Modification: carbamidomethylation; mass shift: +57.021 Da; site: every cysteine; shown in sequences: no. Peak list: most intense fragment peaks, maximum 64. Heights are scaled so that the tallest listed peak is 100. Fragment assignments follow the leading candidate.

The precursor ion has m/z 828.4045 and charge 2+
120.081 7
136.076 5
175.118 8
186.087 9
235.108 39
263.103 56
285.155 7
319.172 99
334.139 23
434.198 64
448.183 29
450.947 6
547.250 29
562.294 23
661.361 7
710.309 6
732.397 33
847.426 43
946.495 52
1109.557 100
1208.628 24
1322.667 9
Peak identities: 175.118 y1 +R, 319.172 y3 +SG, 434.198 y4 +D, 562.294 y5 +K, 661.361 y6 +V, 732.397 y7 +A, 847.426 y8 +D, 946.495 y9 +V, 1109.557 y10 +Y, 1208.628 y11 +V, 1322.667 y12 +N, 263.103 b2 +DF, 334.139 b3 +A, 448.183 b4 +N, 547.250 b5 +V, 710.309 b6 +Y, 235.108 a2, 186.087 int AN, 285.155 int ANV, 120.081 immonium F, 136.076 immonium Y
Best candidate: DFANVYVDAVKDSGR (secure)
Elemental formula: C72H110N20O25
Mass error: -0.4 ppm
Explained intensity: 99%
Bond coverage: 12 of 14
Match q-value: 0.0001
Measured neutral mass: 1654.794 Da
Residues whose order the peaks leave open: D1-F2, S13-G14

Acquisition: Proteolytic enzyme: trypsin. For these measurements the instrument was Q Exactive Plus.